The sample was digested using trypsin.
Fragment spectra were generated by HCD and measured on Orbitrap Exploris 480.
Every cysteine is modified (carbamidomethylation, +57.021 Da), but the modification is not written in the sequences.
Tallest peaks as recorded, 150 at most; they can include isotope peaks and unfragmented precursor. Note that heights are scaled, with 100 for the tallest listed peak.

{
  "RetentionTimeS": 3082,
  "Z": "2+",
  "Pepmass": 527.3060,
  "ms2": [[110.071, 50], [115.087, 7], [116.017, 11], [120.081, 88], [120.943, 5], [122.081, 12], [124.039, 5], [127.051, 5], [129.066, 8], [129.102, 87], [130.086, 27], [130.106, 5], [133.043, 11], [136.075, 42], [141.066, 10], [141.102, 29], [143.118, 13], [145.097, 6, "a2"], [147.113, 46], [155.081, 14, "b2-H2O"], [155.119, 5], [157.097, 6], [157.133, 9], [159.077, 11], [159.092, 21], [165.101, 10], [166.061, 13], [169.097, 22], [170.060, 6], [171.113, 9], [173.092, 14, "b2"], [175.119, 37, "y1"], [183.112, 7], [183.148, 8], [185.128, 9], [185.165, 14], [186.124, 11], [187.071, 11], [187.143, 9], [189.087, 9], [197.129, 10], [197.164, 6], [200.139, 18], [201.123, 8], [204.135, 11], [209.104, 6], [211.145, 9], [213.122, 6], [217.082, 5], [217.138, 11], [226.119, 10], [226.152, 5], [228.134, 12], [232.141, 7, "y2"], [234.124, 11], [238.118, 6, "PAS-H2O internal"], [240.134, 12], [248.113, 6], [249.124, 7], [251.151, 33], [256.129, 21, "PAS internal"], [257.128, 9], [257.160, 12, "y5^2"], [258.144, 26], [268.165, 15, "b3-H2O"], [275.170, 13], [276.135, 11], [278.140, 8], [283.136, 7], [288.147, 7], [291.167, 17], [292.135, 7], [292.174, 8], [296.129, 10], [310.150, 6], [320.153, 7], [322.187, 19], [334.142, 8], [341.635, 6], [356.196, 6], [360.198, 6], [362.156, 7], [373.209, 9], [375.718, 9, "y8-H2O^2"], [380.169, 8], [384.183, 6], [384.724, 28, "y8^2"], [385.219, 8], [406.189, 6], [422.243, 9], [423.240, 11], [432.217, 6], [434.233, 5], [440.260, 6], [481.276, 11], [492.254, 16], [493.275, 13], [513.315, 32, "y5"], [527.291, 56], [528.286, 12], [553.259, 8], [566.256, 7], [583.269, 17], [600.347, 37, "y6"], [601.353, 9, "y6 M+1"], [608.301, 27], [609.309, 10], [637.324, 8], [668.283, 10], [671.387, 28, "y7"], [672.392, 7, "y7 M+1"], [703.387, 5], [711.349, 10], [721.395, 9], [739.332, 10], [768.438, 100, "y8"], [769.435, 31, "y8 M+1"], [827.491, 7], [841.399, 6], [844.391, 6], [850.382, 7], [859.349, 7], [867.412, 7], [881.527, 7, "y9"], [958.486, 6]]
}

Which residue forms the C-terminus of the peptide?
That is arginine (R).

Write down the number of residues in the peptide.
11 amino acid residues.

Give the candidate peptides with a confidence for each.
ATLPASPAIGR
Reliability: 99%
Likely interfering peptide: IHATCM[Oxidation]ELDAFQK/3 at m/z 527.25, with y1 147.11 | b2 251.15 | y2 275.17 | b3 322.19 | y3 422.24 | y4 493.28 | b5 583.27 | y5 608.30 | b7 859.35